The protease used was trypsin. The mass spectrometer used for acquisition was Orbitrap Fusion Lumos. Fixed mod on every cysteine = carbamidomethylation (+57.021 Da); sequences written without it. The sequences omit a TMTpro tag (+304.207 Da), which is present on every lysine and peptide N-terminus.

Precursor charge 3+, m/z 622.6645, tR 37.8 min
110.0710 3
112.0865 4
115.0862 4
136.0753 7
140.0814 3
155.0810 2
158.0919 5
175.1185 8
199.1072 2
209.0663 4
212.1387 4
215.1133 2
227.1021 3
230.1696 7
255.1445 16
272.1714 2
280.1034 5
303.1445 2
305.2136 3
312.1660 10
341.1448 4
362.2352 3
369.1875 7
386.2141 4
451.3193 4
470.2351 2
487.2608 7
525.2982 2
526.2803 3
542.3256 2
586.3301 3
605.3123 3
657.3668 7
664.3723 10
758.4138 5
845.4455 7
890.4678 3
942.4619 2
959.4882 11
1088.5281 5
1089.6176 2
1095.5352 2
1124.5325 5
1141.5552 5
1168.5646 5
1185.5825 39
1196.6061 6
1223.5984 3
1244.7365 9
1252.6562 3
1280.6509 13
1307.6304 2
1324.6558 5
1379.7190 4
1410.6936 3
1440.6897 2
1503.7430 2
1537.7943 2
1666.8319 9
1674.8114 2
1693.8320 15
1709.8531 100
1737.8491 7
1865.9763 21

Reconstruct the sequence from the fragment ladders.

The precursor sits at m/z 622.6645 with charge 3+, so the neutral mass is 1864.972 Da.

y ladder, starting at 19.018 for water plus a proton, read from the C-terminus:
y1 175.1185: +156.1007 = R
y2 272.1714: +97.0529 = P
y ion 386.2141: +114.0427 = maybe N, or G + G
y ion 487.2608: +101.0467 = T
y ion 586.3301: +99.0693 = V
y ion 657.3668: +71.0367 = A
y ion 758.4138: +101.0470 = T
y ion 845.4455: +87.0317 = S
y ion 959.4882: +114.0427 = N
y ion 1088.5281: +129.0399 = E
y ion 1185.5825: +97.0544 = P
From the last y ion up to MH+: 680.40 = an unresolved gap

b series, reading in from the N-terminus, initial value a proton (1.007):
b1 362.2352: +361.2279 = G with the terminal +304.21
b2 525.2982: +163.0630 = Y
b ion 1280.6509: +755.3527 = an unresolved gap
b ion 1379.7190: +99.0681 = V
b ion 1537.7943: +158.0753 = a gap that fits A + S, or G + T (order open)
Last b ion to whole peptide (MH+, less water): 310.17 = an unresolved gap

Across the two ladders, b 525.2982 to the complement of y 1185.5825: 156.11 = R
Across the two ladders, b 1537.7943 to the complement of y 386.2141: 57.02 = G
Across the two ladders, b 1537.7943 to the complement of y 272.1714: 57.02 = G

The spectrum matches GYRPENSTAVTGGPR, whose calculated mass is 1864.972 Da.

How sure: very high, 99%
Explained peaks:
- imm. R-NH3, 112.0865
- imm. Y, 136.0753
- int. GP, 155.0810
- y(1)-NH3, 158.0919
- y(1), 175.1185
- int. PE-CO, 199.1072
- int. PE, 227.1021
- y(2)-NH3, 255.1445
- y(2), 272.1714
- whole tag, 305.2136
- y(3)-NH3, 312.1660
- int. PEN, 341.1448
- b(1), 362.2352
- y(4)-NH3, 369.1875
- y(4), 386.2141
- y(5)-NH3, 470.2351
- y(5), 487.2608
- b(2), 525.2982
- y(6), 586.3301
- b(8)²⁺, 605.3123
- y(7), 657.3668
- b(3)-NH3, 664.3723
- y(8), 758.4138
- y(9), 845.4455
- b(5)-NH3, 890.4678
- y(10)-NH3, 942.4619
- y(10), 959.4882
- y(11), 1088.5281
- y(12)-NH3, 1168.5646
- y(12), 1185.5825
- a(9), 1252.6562
- b(9), 1280.6509
- y(13)-NH3, 1324.6558
- b(10), 1379.7190
- b(12), 1537.7943
- precursor, 1865.9763